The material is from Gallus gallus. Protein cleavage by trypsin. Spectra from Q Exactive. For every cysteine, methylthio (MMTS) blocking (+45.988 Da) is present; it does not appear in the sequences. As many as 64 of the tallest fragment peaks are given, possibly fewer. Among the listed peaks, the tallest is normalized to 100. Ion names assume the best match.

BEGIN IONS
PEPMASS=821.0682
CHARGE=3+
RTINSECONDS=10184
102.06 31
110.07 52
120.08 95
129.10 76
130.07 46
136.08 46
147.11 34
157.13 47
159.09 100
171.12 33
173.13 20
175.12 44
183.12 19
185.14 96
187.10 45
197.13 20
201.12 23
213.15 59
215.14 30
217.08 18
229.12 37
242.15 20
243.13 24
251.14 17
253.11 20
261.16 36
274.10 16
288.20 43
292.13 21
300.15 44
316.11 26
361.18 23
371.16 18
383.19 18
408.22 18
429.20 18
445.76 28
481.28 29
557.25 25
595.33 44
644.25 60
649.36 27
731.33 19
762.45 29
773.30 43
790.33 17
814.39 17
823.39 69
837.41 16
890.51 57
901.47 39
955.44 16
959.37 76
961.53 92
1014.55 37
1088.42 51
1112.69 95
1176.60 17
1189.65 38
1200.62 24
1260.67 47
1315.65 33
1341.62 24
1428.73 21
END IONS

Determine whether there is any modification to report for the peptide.
No reportable modification.

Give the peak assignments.
147.11 = y_1 | 261.16 = y_2 | 408.22 = y_3 | 644.25 = y_5 | 773.30 = y_6 | 959.37 = y_7 | 1088.42 = y_8 | 649.36 = b_6 | 762.45 = b_7 | 890.51 = b_8 | 445.76 = b_8++ | 961.53 = b_9 | 481.28 = b_9++ | 1189.65 = b_11 | 595.33 = b_11++ | 1260.67 = b_12 | 955.44 = y_16-H2O++ | 157.13 = a_2 | 217.08 = ES internal | 243.13 = LE internal | 300.15 = ALD internal | 429.20 = DALE internal | 102.06 = imm E | 110.07 = imm H | 120.08 = imm F | 159.09 = imm W

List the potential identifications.
* ALLVHDLQALDALEWESCFNK: 99%

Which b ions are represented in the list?
b6, b7, b8, b9, b11 and b12.

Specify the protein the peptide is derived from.
Golgi-specific brefeldin A-resistance guanine nucleotide exchange factor 1 (GBF1, A0A8V0ZGA4), residues 1604 to 1624.

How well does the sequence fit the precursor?
Calculated m/z: 821.0679; error: +0.4 ppm.

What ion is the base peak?
Ion imm W is the peak at m/z 159.09: the immonium ion of tryptophan.